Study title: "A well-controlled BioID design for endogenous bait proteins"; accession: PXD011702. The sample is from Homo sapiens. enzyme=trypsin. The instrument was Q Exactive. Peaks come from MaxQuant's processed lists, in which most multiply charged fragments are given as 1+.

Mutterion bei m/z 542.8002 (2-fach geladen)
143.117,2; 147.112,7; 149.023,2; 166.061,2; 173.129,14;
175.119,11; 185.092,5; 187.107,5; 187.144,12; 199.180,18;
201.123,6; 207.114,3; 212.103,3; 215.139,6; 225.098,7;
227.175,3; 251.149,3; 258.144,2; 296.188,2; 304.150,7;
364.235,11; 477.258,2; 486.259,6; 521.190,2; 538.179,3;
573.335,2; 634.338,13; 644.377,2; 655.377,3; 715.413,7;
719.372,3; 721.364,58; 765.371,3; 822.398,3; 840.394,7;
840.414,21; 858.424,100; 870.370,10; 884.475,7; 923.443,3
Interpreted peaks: y1+ (175.119), y5+ (634.338), y6+ (721.364), y7+ (858.424), y8++ (486.259), b2+ (227.175), b3+ (364.235), y7-H2O+ (840.414), y8-H2O++ (477.258), a2+ (199.180), HS internal (225.098), LH internal (251.149)
Shortlist:
#1 LLHSSQMLR (high, 99%)
Chemical formula: C46H81N15O13S
Theoretical neutral mass: 1083.5859 Da
Mass error: -0.0 ppm
Backbone bonds with an ion: 5 of 8
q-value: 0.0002
Measured neutral mass: 1083.586 Da